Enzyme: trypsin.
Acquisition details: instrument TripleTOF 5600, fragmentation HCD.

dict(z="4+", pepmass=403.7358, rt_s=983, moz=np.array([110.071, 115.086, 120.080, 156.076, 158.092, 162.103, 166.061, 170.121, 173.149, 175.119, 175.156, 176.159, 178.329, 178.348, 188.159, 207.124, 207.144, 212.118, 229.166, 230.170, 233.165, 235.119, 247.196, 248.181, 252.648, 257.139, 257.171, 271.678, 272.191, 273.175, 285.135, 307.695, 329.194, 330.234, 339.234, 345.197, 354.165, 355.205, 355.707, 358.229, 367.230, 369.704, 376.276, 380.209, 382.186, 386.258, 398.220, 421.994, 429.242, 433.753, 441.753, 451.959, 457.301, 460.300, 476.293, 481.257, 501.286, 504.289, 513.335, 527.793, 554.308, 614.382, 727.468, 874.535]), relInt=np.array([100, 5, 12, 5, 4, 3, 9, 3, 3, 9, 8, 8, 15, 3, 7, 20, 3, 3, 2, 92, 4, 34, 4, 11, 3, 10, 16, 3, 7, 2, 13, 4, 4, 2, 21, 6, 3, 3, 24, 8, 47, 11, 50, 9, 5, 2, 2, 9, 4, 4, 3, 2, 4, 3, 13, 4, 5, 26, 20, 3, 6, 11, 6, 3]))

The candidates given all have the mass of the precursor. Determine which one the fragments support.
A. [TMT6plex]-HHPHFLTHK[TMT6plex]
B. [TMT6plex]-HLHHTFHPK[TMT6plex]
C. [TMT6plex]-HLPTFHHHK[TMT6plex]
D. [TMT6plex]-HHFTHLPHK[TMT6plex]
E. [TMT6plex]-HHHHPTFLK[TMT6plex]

A.

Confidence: 99%
Identified fragments:
376.276: y1 +K[TMT6plex]
513.335: y2 +H
257.171: y2++
614.382: y3 +T
307.695: y3++
727.468: y4 +L
874.535: y5 +F
367.230: b1 +[TMT6plex]-H
504.289: b2 +H
252.648: b2++
369.704: b4++ +PH
339.234: a1
476.293: a2
207.124: int. HP-CO
235.119: int. HP
257.139: int. HF-CO
285.135: int. HF
382.186: int. PHF
398.220: int. HFL
110.071: H immonium
120.080: F immonium
230.170: intact tag